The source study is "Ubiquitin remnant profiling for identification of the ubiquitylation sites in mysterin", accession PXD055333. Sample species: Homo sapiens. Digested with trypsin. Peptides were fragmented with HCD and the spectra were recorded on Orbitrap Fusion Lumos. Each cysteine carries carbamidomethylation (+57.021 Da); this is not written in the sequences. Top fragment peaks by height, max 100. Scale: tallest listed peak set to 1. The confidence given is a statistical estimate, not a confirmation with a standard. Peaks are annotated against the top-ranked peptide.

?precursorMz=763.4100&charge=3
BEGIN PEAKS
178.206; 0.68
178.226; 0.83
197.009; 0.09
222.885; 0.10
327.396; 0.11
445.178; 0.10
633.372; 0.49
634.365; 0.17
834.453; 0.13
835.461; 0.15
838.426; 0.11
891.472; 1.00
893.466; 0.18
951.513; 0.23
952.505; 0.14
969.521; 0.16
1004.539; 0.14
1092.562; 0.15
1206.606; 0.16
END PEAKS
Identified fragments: y(5) 633.372 | y(7) 834.453 | b(6)-H2O 838.426 | y(8) 891.472 | y(16)-H2O²⁺ 893.466 | b(7)-H2O 951.513 | b(7)-NH3 952.505 | b(7) 969.521 | y(9) 1004.539 | y(11) 1206.606
Candidates, best first: {"EIK(gg)LEELIDSLGSNPFLTR": 0.90}
Molecular formula: C101H166N26O34 | Cleavages seen: 6 of 18 | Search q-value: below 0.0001 | Protein's organism: Homo sapiens